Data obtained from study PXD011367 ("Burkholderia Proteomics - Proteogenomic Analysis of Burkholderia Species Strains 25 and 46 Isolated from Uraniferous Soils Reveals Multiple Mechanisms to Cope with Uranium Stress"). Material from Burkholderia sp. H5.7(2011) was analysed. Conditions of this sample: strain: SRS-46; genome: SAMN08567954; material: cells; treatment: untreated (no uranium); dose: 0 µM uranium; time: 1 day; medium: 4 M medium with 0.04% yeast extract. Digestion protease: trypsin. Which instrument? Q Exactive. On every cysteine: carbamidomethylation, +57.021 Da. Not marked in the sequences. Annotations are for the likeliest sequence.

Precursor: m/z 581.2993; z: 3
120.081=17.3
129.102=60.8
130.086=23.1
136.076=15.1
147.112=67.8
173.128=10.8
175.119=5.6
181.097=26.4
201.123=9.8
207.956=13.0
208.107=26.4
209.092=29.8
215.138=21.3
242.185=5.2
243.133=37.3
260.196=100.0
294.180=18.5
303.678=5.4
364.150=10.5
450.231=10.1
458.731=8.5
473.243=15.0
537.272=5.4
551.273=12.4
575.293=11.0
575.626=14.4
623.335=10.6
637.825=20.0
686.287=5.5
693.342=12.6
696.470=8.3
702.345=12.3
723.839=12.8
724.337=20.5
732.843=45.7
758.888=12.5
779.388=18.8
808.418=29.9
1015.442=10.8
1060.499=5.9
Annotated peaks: 147.112 [y1], 260.196 [y2], 623.335 [y5], 808.418 [y7], 473.243 [y8++], 1060.499 [y9], 637.825 [y11++], 702.345 [y12++], 758.888 [y13++], 129.102 [y1-H2O], 130.086 [y1-NH3], 242.185 [y2-H2O], 693.342 [y12-H2O++], 208.107 [b2-H2O], 209.092 [b2-NH3], 450.231 [b4-H2O], 779.388 [b7-H2O], 458.731 [b8-H2O++], 551.273 [b10-H2O++], 732.843 [b13-H2O++], 575.293 [parent-H2O+++], 575.626 [parent-NH3+++], 215.138 [int LT], 243.133 [int LE], 364.150 [int TFD], 120.081 [immonium F]
Possible peptides: {"QPLELTN(+0.98)HGQTFDIK": "98%"}
Mods: deamidation on N7
Molecular formula: C77H120N20O26
Error: +4.5 ppm
Explained intensity: 79%
Bond coverage: 9 of 14
Precursor neutral mass: 1740.876 Da
Residues the ladder does not order: Q1-P2, L5-T6, G9-Q10, T11-D13